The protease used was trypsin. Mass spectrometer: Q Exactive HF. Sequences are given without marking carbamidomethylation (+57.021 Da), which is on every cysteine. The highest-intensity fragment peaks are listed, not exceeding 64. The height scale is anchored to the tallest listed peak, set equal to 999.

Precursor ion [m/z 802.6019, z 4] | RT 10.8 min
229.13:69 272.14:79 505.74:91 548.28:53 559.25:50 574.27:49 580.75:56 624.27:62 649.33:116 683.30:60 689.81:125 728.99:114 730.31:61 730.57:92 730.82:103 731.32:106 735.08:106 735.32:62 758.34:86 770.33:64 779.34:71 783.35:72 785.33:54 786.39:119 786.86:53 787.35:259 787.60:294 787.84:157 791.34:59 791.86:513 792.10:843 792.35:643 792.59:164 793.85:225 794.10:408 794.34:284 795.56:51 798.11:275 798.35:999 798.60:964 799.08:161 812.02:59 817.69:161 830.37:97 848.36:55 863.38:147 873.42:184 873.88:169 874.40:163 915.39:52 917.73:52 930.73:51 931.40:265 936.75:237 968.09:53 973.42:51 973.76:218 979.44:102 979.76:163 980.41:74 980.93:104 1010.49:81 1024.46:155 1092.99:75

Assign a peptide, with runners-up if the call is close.
GGR(cit)QGYHHEHSVDSSGHSGSHHSHTTSQGR, probability 85%; else none of these, probability 15%

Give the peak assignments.
272.14: b3, 505.74: y9 2+, 548.28: y5, 574.27: y10 2+, 580.75: b10 2+, 624.27: b11 2+, 649.33: y6, 683.30: y20 3+, 689.81: y13 2+, 728.99: y21 3+, 731.32: b13 2+, 758.34: y14 2+, 786.39: y7, 786.86: y15 2+, 798.11: parent-H2O 4+, 798.35: parent-NH3 4+, 798.60: parent-NH3 4+ isotope, 817.69: y23 3+, 830.37: y16 2+, 863.38: y24 3+, 873.42: y8, 873.88: y17 2+, 915.39: b17 2+, 917.73: y25 3+, 931.40: y18 2+, 936.75: y26 3+, 979.44: y27 3+, 980.93: y19 2+, 1010.49: y9, 1024.46: y20 2+, 1092.99: y21 2+

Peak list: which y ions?
y5, y6, y7, y8, y9, y10, y13, y14, y15, y16, y17, y18, y19, y20, y21, y23, y24, y25, y26 and y27.